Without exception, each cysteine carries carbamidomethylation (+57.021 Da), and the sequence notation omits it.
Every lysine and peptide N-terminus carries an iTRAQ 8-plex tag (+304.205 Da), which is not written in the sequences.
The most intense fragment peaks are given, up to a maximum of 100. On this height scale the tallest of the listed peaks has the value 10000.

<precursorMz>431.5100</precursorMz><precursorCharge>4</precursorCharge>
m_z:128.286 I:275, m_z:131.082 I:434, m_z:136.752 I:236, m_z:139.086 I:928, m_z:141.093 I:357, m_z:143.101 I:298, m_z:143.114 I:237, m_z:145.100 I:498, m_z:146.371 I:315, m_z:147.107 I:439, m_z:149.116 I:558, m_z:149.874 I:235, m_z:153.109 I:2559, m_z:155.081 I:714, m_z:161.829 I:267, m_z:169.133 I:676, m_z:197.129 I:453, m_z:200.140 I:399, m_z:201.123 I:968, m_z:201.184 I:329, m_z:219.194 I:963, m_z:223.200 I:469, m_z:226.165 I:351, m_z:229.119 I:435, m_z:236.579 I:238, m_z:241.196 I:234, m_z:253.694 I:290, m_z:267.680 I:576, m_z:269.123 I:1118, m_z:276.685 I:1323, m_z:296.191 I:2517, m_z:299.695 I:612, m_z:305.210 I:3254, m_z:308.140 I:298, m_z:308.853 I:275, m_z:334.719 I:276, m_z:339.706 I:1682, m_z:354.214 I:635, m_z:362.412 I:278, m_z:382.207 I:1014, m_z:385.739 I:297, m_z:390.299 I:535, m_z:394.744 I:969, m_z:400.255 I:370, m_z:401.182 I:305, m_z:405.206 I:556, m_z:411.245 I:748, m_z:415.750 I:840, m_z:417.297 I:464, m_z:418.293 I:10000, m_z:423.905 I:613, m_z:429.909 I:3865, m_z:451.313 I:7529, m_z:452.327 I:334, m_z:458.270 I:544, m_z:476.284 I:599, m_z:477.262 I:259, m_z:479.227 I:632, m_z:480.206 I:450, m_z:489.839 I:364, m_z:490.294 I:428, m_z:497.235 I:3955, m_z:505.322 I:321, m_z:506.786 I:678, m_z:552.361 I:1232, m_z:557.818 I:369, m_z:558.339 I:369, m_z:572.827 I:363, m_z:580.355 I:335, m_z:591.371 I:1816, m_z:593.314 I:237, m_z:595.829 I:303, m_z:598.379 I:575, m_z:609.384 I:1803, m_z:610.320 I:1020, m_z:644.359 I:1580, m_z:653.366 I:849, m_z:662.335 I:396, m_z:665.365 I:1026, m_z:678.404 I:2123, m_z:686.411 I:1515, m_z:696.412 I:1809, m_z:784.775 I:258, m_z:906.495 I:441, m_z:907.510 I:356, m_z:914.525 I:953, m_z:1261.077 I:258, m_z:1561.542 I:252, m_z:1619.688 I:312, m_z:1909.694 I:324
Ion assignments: {"b1": 418.293, "y1": 451.313, "int. PGNID": 497.235, "intact tag": 305.210, "y3-H2O^2": 296.191, "y4-H2O": 678.404, "y3-H2O": 591.371, "y4": 696.412, "y3": 609.384, "y4-H2O^2": 339.706, "y10-H2O^2": 644.359, "b4": 686.411, "y2^2": 276.685, "y2": 552.361, "int. PGN": 269.123, "int. PGNIDL": 610.320, "int. PGNI": 382.207, "int. LS": 201.123, "b6": 914.525, "y10^2": 653.366, "int. PG": 155.081, "y2-H2O^2": 267.680, "a1": 390.299, "int. ID": 229.119, "y6-NH3": 907.510, "y1^2": 226.165, "y9-H2O^2": 595.829}
Peptide matches:
1. LPGNIDLSGTK 0.99
Share of listed intensity explained: 61% | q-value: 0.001

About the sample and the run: Organism(s): Phaeodactylum tricornutum. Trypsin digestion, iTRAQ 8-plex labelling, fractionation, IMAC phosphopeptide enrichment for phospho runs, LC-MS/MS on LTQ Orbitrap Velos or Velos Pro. Recorded for this sample: material: cells. Protease: trypsin. Instrument for these spectra: LTQ Orbitrap Velos.